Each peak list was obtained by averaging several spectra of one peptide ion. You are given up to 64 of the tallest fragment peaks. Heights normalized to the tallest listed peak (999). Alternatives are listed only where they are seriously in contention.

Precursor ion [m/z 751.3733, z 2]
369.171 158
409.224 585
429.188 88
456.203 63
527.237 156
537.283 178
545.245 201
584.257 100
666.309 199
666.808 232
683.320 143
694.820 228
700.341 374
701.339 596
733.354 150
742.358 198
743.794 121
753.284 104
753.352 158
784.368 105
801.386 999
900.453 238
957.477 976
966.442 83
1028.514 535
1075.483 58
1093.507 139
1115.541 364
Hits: {"LGSESAGVTYQPHR": "99%"}
Modified residues: none; Bond coverage: 10 of 13
Explained peaks: 369.171 = b4-H2O, 409.224 = y3, 456.203 = b5-H2O, 527.237 = b6-H2O, 537.283 = y4, 545.245 = b6, 584.257 = b7-H2O, 666.309 = y12++, 666.808 = y12++ isotope, 683.320 = b8-H2O, 694.820 = y13++, 700.341 = y5, 701.339 = b8, 742.358 = precursor-H2O++, 784.368 = b9-H2O, 801.386 = y6, 900.453 = y7, 957.477 = y8, 1028.514 = y9, 1075.483 = b11-H2O, 1093.507 = b11, 1115.541 = y10

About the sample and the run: The specimen is from Zea mays. Fragmentation was carried out by CID.